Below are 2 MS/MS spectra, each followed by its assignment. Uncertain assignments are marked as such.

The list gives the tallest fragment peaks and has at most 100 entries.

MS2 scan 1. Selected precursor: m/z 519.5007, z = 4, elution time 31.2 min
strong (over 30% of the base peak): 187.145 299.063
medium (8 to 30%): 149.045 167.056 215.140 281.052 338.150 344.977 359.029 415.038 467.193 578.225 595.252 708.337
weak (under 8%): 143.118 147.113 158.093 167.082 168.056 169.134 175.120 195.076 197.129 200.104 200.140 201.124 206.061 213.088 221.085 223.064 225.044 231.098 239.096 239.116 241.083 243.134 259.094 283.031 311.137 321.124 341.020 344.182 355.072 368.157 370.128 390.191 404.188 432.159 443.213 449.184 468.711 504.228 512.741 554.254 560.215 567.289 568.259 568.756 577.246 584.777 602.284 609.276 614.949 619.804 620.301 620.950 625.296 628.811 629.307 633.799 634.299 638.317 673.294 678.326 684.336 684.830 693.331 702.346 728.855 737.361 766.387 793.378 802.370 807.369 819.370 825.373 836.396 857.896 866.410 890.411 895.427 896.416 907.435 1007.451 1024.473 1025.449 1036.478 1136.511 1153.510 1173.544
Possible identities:
- TLEEEAKTHEAQIQEM(diox)R (90%)
PTMs: dioxidation on M16
Chemical formula: C84H139N25O34S
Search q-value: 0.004
Observed mass: 2073.974 Da
Assignments: 175.120 [y1]; 338.150 [y2]; 467.193 [y3]; 595.252 [y4]; 708.337 [y5]; 836.396 [y6]; 907.435 [y7]; 1036.478 [y8]; 1173.544 [y9]; 737.361 [y12++]; 866.410 [y14++]; 620.950 [y15+++]; 215.140 [b2]; 344.182 [b3]; 584.777 [b10++]; 390.191 [b10+++]; 620.301 [b11++]; 684.336 [b12++]; 634.299 [b16+++]; 158.093 [y1-NH3]; 321.124 [y2-NH3]; 449.184 [y3-H2O]; 577.246 [y4-H2O]; 578.225 [y4-NH3]; 819.370 [y6-NH3]; 890.411 [y7-NH3]; 693.331 [y11-NH3++]; 728.855 [y12-NH3++]; 793.378 [y13-NH3++]; 857.896 [y14-NH3++]; 197.129 [b2-H2O]; 443.213 [b8-NH3++]; 187.145 [a2]; 368.157 [int THE]

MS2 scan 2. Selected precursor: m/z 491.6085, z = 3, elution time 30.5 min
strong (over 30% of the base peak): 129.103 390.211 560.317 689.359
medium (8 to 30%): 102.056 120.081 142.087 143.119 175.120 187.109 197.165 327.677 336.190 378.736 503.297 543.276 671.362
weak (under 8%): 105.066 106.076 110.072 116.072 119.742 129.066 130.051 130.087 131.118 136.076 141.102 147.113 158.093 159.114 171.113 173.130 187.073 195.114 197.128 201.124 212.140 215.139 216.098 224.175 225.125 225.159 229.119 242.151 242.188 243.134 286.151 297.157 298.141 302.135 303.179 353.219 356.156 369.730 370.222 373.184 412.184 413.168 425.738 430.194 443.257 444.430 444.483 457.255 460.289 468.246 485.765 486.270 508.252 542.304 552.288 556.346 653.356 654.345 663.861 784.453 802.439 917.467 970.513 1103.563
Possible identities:
- KLQK(cm)DLEGLSQR (75%)
Observed mass: 1471.804 Da
Assignments: 175.120 [y1]; 303.179 [y2]; 390.211 [y3]; 503.297 [y4]; 560.317 [y5]; 689.359 [y6]; 802.439 [y7]; 917.467 [y8]; 1103.563 [y9]; 552.288 [y9++]; 242.188 [b2]; 556.346 [b4]; 671.362 [b5]; 336.190 [b5++]; 784.453 [b6]; 457.255 [b7++]; 970.513 [b8]; 485.765 [b8++]; 542.304 [b9++]; 158.093 [y1-NH3]; 286.151 [y2-NH3]; 373.184 [y3-NH3]; 486.270 [y4-NH3]; 543.276 [y9-H2O++]; 663.861 [y11-H2O++]; 224.175 [b2-H2O]; 225.159 [b2-NH3]; 353.219 [b3-NH3]; 653.356 [b5-H2O]; 654.345 [b5-NH3]; 327.677 [b5-NH3++]; 143.119 [int GL-CO]; 171.113 [int GL]; 173.130 [int LS-CO]; 187.073 [int EG]; 201.124 [int LS]; 215.139 [int LE-CO]; 216.098 [int SQ]; 225.125 [int LE-H2O]; 229.119 [int DL]; 242.151 [int LQ]; 243.134 [int LE]; 302.135 [int K(cm)D]; 430.194 [int QK(cm)D]; 102.056 [Imm-E]

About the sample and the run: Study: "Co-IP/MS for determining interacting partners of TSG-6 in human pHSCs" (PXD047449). The sample material stems from Homo sapiens. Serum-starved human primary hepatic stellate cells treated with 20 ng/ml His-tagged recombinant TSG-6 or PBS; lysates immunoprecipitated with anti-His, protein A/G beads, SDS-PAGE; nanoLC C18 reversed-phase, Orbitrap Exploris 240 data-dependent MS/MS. Enzyme used for proteolysis: trypsin. Fragmentation used: HCD.